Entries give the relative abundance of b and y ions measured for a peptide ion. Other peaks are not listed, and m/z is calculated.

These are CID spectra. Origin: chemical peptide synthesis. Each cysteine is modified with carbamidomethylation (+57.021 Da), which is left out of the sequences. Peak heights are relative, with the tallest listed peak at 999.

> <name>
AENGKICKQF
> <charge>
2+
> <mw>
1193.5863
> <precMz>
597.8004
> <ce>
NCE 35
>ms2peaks
m/z 201.0870 intensité 103 = b2
m/z 294.1448 intensité 139 = y2
m/z 315.1299 intensité 46 = b3
m/z 372.1514 intensité 52 = b4
m/z 387.1842 intensité 12 = b7++
m/z 412.2284 intensité 26 = y6++
m/z 422.2398 intensité 132 = y3
m/z 440.7391 intensité 42 = y7++
m/z 451.2317 intensité 54 = b8++
m/z 497.7606 intensité 971 = y8++
m/z 500.2463 intensité 108 = b5
m/z 515.2609 intensité 999 = b9++
m/z 562.2819 intensité 139 = y9++
m/z 582.2704 intensité 213 = y4
m/z 613.3304 intensité 223 = b6
m/z 695.3545 intensité 208 = y5
m/z 773.3610 intensité 144 = b7
m/z 823.4495 intensité 63 = y6
m/z 880.4709 intensité 118 = y7
m/z 901.4560 intensité 622 = b8
m/z 994.5139 intensité 126 = y8
m/z 1029.5146 intensité 14 = b9

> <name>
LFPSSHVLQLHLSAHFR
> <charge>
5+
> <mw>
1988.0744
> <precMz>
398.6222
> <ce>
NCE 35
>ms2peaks
m/z 153.7536 intensité 1 = y3+++
m/z 175.1190 intensité 3 = y1
m/z 177.4326 intensité 1 = y4+++
m/z 206.4433 intensité 1 = y5+++
m/z 230.1268 intensité 5 = y3++
m/z 244.1380 intensité 1 = y6+++
m/z 261.1598 intensité 999 = b2
m/z 265.6453 intensité 3 = y4++
m/z 309.1613 intensité 6 = y5++
m/z 322.1874 intensité 12 = y2
m/z 327.5190 intensité 11 = y8+++
m/z 335.1714 intensité 7 = b6++
m/z 358.2125 intensité 1 = b3
m/z 365.7034 intensité 43 = y6++
m/z 370.2052 intensité 8 = y9+++
m/z 384.7056 intensité 12 = b7++
m/z 407.8999 intensité 31 = y10+++
m/z 420.5680 intensité 2 = b11+++
m/z 440.9227 intensité 103 = y11+++
m/z 441.2476 intensité 103 = b8++
m/z 445.2445 intensité 2 = b4
m/z 486.6090 intensité 24 = y12+++
m/z 487.2734 intensité 1 = b13+++
m/z 490.7749 intensité 20 = y8++
m/z 505.2769 intensité 6 = b9++
m/z 510.9524 intensité 1 = b14+++
m/z 515.6197 intensité 48 = y13+++
m/z 530.2834 intensité 9 = y4
m/z 532.2766 intensité 4 = b5
m/z 544.6304 intensité 99 = y14+++
m/z 554.8041 intensité 68 = y9++
m/z 556.6387 intensité 11 = b15+++
m/z 561.8190 intensité 1 = b10++
m/z 576.9813 intensité 22 = y15+++
m/z 611.3462 intensité 77 = y10++
m/z 617.3154 intensité 29 = y5
m/z 660.8804 intensité 11 = y11++
m/z 730.3995 intensité 6 = y6
m/z 730.4064 intensité 6 = b13++
m/z 864.9683 intensité 1 = y15++
m/z 867.4584 intensité 1 = y7
m/z 1009.5466 intensité 1 = b9

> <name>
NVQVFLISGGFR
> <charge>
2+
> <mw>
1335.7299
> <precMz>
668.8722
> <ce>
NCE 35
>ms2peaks
m/z 214.1186 intensité 56 = b2
m/z 318.6768 intensité 12 = y6++
m/z 322.1874 intensité 76 = y2
m/z 342.1772 intensité 250 = b3
m/z 375.2189 intensité 57 = y7++
m/z 379.2088 intensité 124 = y3
m/z 436.2303 intensité 867 = y4
m/z 441.2456 intensité 309 = b4
m/z 498.2873 intensité 28 = y9++
m/z 523.2623 intensité 999 = y5
m/z 562.3166 intensité 413 = y10++
m/z 588.3140 intensité 200 = b5
m/z 611.8508 intensité 82 = y11++
m/z 636.3464 intensité 557 = y6
m/z 701.3981 intensité 278 = b6
m/z 749.4304 intensité 315 = y7
m/z 814.4822 intensité 499 = b7
m/z 896.4988 intensité 699 = y8
m/z 901.5142 intensité 515 = b8
m/z 958.5356 intensité 28 = b9
m/z 995.5673 intensité 299 = y9
m/z 1015.5571 intensité 66 = b10
m/z 1123.6259 intensité 277 = y10
m/z 1162.6255 intensité 60 = b11
m/z 1222.6942 intensité 7 = y11

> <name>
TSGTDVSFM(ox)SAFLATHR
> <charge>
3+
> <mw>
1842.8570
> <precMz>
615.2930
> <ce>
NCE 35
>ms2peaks
m/z 175.1190 intensité 12 = y1
m/z 189.0870 intensité 50 = b2
m/z 207.1164 intensité 3 = y3++
m/z 246.1084 intensité 22 = b3
m/z 299.1770 intensité 20 = y5++
m/z 312.1779 intensité 19 = y2
m/z 347.1561 intensité 60 = b4
m/z 372.7112 intensité 38 = y6++
m/z 408.2298 intensité 11 = y7++
m/z 413.2256 intensité 52 = y3
m/z 462.1831 intensité 60 = b5
m/z 484.2627 intensité 133 = y4
m/z 525.2635 intensité 30 = y9++
m/z 561.2515 intensité 70 = b6
m/z 597.3467 intensité 618 = y5
m/z 642.3137 intensité 112 = y11++
m/z 648.2835 intensité 26 = b7
m/z 691.8479 intensité 158 = y12++
m/z 744.4152 intensité 27 = y6
m/z 749.3614 intensité 296 = y13++
m/z 795.3519 intensité 13 = b8
m/z 799.8852 intensité 242 = y14++
m/z 815.4523 intensité 57 = y7
m/z 828.3959 intensité 999 = y15++
m/z 835.3799 intensité 38 = b16++
m/z 871.9120 intensité 74 = y16++
m/z 902.4843 intensité 28 = y8
m/z 942.3873 intensité 21 = b9
m/z 1029.4193 intensité 10 = b10
m/z 1049.5197 intensité 8 = y9
m/z 1100.4564 intensité 70 = b11
m/z 1196.5881 intensité 1 = y10
m/z 1247.5249 intensité 4 = b12
m/z 1283.6201 intensité 4 = y11

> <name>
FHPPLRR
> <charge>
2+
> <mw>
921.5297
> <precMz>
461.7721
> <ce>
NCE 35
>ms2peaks
m/z 175.1190 intensité 122 = y1
m/z 240.1237 intensité 16 = b4++
m/z 271.1821 intensité 43 = y4++
m/z 285.1346 intensité 751 = b2
m/z 319.7085 intensité 999 = y5++
m/z 331.2201 intensité 18 = y2
m/z 374.7163 intensité 11 = b6++
m/z 382.1874 intensité 36 = b3
m/z 388.2379 intensité 70 = y6++
m/z 444.3041 intensité 514 = y3
m/z 541.3569 intensité 95 = y4
m/z 592.3242 intensité 7 = b5
m/z 638.4097 intensité 955 = y5
m/z 748.4253 intensité 103 = b6
m/z 775.4686 intensité 7 = y6

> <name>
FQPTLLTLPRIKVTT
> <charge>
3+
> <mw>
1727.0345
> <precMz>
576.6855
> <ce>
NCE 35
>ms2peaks
m/z 221.1132 intensité 2 = y2
m/z 224.6419 intensité 1 = y4++
m/z 276.1343 intensité 999 = b2
m/z 281.1840 intensité 1 = y5++
m/z 320.1816 intensité 2 = y3
m/z 359.2345 intensité 1 = y6++
m/z 373.1870 intensité 4 = b3
m/z 407.7609 intensité 9 = y7++
m/z 448.2766 intensité 6 = y4
m/z 464.3029 intensité 19 = y8++
m/z 474.2347 intensité 3 = b4
m/z 514.8268 intensité 39 = y9++
m/z 561.3607 intensité 11 = y5
m/z 571.3688 intensité 5 = y10++
m/z 587.3188 intensité 7 = b5
m/z 627.9108 intensité 42 = y11++
m/z 678.4347 intensité 62 = y12++
m/z 700.4028 intensité 12 = b6
m/z 704.9374 intensité 9 = b12++
m/z 717.4617 intensité 2 = y6
m/z 754.4716 intensité 6 = b13++
m/z 801.4505 intensité 5 = b7
m/z 804.9954 intensité 12 = b14++
m/z 814.5145 intensité 33 = y7
m/z 914.5346 intensité 1 = b8
m/z 927.5986 intensité 11 = y8
m/z 1011.5873 intensité 1 = b9
m/z 1028.6462 intensité 10 = y9
m/z 1141.7303 intensité 5 = y10

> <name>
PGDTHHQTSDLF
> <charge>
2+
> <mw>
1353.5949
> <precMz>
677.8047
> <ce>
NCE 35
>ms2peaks
m/z 270.1085 intensité 39 = b3
m/z 279.1703 intensité 34 = y2
m/z 323.1406 intensité 11 = b6++
m/z 371.1561 intensité 11 = b4
m/z 387.1699 intensité 13 = b7++
m/z 394.1973 intensité 8 = y3
m/z 424.2009 intensité 5 = y7++
m/z 437.6937 intensité 18 = b8++
m/z 481.2097 intensité 30 = b9++
m/z 481.2293 intensité 30 = y4
m/z 508.2150 intensité 86 = b5
m/z 538.7232 intensité 720 = b10++
m/z 543.2542 intensité 22 = y9++
m/z 582.2770 intensité 53 = y5
m/z 595.2653 intensité 999 = b11++
m/z 600.7676 intensité 24 = y10++
m/z 629.2784 intensité 28 = y11++
m/z 645.2739 intensité 134 = b6
m/z 710.3356 intensité 45 = y6
m/z 773.3325 intensité 89 = b7
m/z 847.3945 intensité 74 = y7
m/z 874.3802 intensité 48 = b8
m/z 961.4122 intensité 20 = b9
m/z 984.4534 intensité 15 = y8
m/z 1076.4392 intensité 74 = b10
m/z 1085.5011 intensité 29 = y9
m/z 1189.5232 intensité 7 = b11
m/z 1200.5280 intensité 4 = y10
m/z 1257.5494 intensité 4 = y11

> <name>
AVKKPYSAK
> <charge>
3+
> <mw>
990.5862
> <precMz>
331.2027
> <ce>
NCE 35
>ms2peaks
m/z 147.1128 intensité 95 = y1
m/z 153.0946 intensité 3 = y3++
m/z 171.1128 intensité 142 = b2
m/z 214.1550 intensité 7 = b4++
m/z 218.1499 intensité 25 = y2
m/z 283.1526 intensité 230 = y5++
m/z 299.2078 intensité 24 = b3
m/z 305.1819 intensité 125 = y3
m/z 344.2130 intensité 15 = b6++
m/z 347.2001 intensité 83 = y6++
m/z 387.7291 intensité 33 = b7++
m/z 411.2476 intensité 999 = y7++
m/z 423.2476 intensité 97 = b8++
m/z 427.3027 intensité 15 = b4
m/z 460.7818 intensité 162 = y8++
m/z 468.2453 intensité 107 = y4
m/z 524.3555 intensité 3 = b5
m/z 565.2980 intensité 171 = y5
m/z 687.4188 intensité 4 = b6
m/z 693.3930 intensité 45 = y6
m/z 774.4509 intensité 1 = b7

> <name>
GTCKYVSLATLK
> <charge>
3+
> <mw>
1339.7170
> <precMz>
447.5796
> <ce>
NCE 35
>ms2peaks
m/z 147.1128 intensité 26 = y1
m/z 159.0764 intensité 71 = b2
m/z 181.1259 intensité 1 = y3++
m/z 216.6445 intensité 13 = y4++
m/z 224.1047 intensité 3 = b4++
m/z 260.1969 intensité 25 = y2
m/z 273.1865 intensité 89 = y5++
m/z 305.6363 intensité 48 = b5++
m/z 316.7025 intensité 332 = y6++
m/z 319.1071 intensité 29 = b3
m/z 355.1705 intensité 568 = b6++
m/z 361.2445 intensité 130 = y3
m/z 366.2367 intensité 67 = y7++
m/z 398.6866 intensité 133 = b7++
m/z 432.2816 intensité 697 = y4
m/z 455.2286 intensité 18 = b8++
m/z 490.7471 intensité 56 = b9++
m/z 511.8159 intensité 67 = y9++
m/z 541.2710 intensité 36 = b10++
m/z 545.3657 intensité 232 = y5
m/z 591.8312 intensité 799 = y10++
m/z 597.8130 intensité 20 = b11++
m/z 610.2654 intensité 78 = b5
m/z 632.3978 intensité 999 = y6
m/z 709.3338 intensité 233 = b6
m/z 731.4662 intensité 60 = y7
m/z 796.3658 intensité 75 = b7
m/z 894.5295 intensité 4 = y8
m/z 909.4499 intensité 12 = b8
m/z 980.4870 intensité 3 = b9

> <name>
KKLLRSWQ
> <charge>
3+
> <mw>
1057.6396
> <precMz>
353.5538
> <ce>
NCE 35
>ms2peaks
m/z 129.1022 intensité 37 = b2++
m/z 147.0764 intensité 222 = y1
m/z 242.1863 intensité 12 = b4++
m/z 257.1972 intensité 7 = b2
m/z 320.2368 intensité 36 = b5++
m/z 333.1557 intensité 999 = y2
m/z 345.1901 intensité 20 = y5++
m/z 363.7529 intensité 37 = b6++
m/z 370.2813 intensité 5 = b3
m/z 401.7321 intensité 25 = y6++
m/z 420.1878 intensité 9 = y3
m/z 456.7925 intensité 733 = b7++
m/z 465.7796 intensité 185 = y7++
m/z 483.3653 intensité 3 = b4
m/z 576.2889 intensité 5 = y4
m/z 639.4664 intensité 2 = b5
m/z 689.3729 intensité 1 = y5
m/z 726.4985 intensité 1 = b6
m/z 802.4570 intensité 2 = y6